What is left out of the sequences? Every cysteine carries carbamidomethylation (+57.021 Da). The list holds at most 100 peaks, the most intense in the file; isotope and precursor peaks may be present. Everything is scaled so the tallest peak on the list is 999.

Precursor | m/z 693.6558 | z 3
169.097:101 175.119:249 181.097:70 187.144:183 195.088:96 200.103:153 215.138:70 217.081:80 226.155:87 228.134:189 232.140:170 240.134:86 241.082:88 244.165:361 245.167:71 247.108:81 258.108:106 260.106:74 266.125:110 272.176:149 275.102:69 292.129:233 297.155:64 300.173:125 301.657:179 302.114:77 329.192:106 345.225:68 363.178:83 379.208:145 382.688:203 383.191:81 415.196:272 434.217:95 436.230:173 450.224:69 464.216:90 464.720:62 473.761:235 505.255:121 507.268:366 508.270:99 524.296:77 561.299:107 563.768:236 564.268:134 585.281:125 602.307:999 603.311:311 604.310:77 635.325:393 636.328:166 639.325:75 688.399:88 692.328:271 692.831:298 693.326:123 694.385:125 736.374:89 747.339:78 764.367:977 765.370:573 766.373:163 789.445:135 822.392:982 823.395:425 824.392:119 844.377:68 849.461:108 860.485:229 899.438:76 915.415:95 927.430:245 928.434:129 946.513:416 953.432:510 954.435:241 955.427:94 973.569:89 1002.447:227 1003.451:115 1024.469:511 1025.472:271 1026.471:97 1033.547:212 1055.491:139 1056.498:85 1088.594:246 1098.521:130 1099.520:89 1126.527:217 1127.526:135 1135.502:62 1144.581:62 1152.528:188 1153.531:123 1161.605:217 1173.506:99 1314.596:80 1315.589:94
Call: HGALGAQEYQAMGYPAAGMR, 99%
Monoisotopic mass: 2077.9462 Da | Error: -0.3 ppm | Intensity explained: 65% | Backbone bonds with an ion: 17 of 19 | Taxon: Ruegeria pomeroyi | Observed mass: 2077.946 Da | Order taken from the database: H1-G2, G18-M19
Explained peaks: 175.12 -> y1+, 363.18 -> y3+, 434.22 -> y4+, 505.26 -> y5+, 602.31 -> y6+, 301.66 -> y6++, 822.39 -> y8+, 953.43 -> y9+, 1024.47 -> y10+, 1152.53 -> y11+, 1315.59 -> y12+, 195.09 -> b2+, 266.13 -> b3+, 379.21 -> b4+, 436.23 -> b5+, 507.27 -> b6+, 635.33 -> b7+, 764.37 -> b8+, 382.69 -> b8++, 927.43 -> b9+, 464.22 -> b9++, 1055.49 -> b10+, 1126.53 -> b11+, 563.77 -> b11++, 1314.60 -> b13+, 585.28 -> y6-NH3+, 1135.50 -> y11-NH3+, 747.34 -> b8-NH3+, 736.37 -> a8+, 899.44 -> a9+, 169.10 -> internal-PA, 200.10 -> internal-AQ, 240.13 -> internal-PAA, 258.11 -> internal-QE, 260.11 -> internal-AMG, 292.13 -> internal-YQ, 297.16 -> internal-PAAG, 383.19 -> b8++ 13C, 464.72 -> b9++ 13C, 508.27 -> b6+ 13C, 564.27 -> b11++ 13C, 603.31 -> y6+ 13C, 604.31 -> y6+ 13C2, 636.33 -> b7+ 13C, 765.37 -> b8+ 13C, 766.37 -> b8+ 13C2, 823.40 -> y8+ 13C, 824.39 -> y8+ 13C2, 928.43 -> b9+ 13C, 954.44 -> y9+ 13C, 1025.47 -> y10+ 13C, 1026.47 -> y10+ 13C2, 1056.50 -> b10+ 13C, 1127.53 -> b11+ 13C, 1153.53 -> y11+ 13C
Probable co-eluting peptide: LWDIATGQKLDK/2 at m/z 694.38, with 300.17 -> b2+, 415.20 -> b3+, 688.40 -> y6+, 789.45 -> y7+, 860.49 -> y8+, 973.57 -> y9+, 1088.59 -> y10+

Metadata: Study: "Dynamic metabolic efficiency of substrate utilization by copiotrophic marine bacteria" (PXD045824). Species in the dataset: Alteromonas macleodii and Ruegeria pomeroyi DSS-3. Experimental condition: strain: DSS-3; material: cells; medium: glucose + acetate. Digestion was done with trypsin. Data acquired on Orbitrap Fusion.